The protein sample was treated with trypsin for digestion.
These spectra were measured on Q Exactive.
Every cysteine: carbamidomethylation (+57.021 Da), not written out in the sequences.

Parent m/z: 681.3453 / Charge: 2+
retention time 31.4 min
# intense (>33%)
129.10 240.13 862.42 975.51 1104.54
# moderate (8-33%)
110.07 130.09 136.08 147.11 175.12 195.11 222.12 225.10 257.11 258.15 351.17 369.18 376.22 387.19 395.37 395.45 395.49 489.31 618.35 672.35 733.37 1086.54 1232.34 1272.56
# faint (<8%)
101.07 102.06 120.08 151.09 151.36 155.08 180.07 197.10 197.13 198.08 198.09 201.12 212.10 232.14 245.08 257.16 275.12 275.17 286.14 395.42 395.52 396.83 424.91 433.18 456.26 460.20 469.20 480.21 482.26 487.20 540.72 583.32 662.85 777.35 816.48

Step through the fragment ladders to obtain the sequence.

Neutral mass 1360.676 Da (precursor m/z 681.3453, 2+).

y ladder as read from the C-terminus, with water plus a proton (19.018) as the base:
y1 147.11: +128.09 = K
y2 275.17: +128.06 = Q
y3 376.22: +101.05 = T
y4 489.31: +113.09 = L/I
y5 618.35: +129.04 = E
y6 733.37: +115.02 = D
y7 862.42: +129.05 = E
y8 975.51: +113.09 = L/I
y9 1104.54: +129.03 = E
Final y -> MH+: 257.14 = maybe E + K, or R + T; order not shown

The b series is read from the N-terminus and starts from a proton (1.007):
b2 258.15: +257.14 = maybe E + K, or R + T; order not shown
b3 387.19: +129.04 = E

The steps fix <gap 257.14>ELEDELTQK, where a mass stands for residues that they leave open. Any L could be I.

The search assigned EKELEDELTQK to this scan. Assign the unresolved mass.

257.14 = EK (calculated 257.138)
Total: 1360.672 Da calculated, 1360.676 Da from the precursor.

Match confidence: secure, 99%
Annotated peaks: 129.10 y1-H2O, 240.13 b2-H2O, 1104.54 y9, 975.51 y8, 862.42 y7, 733.37 y6, 376.22 y3, 369.18 b3-H2O, 387.19 b3, 672.35 parent-H2O(2+), 258.15 b2, 147.11 y1, 1086.54 y9-H2O, 489.31 y4, 618.35 y5, 130.09 y1-NH3, 482.26 b4-H2O, 101.07 immonium Q, 257.16 y2-H2O, 275.17 y2, 102.06 a1, 487.20 internal ELED, 245.08 internal ED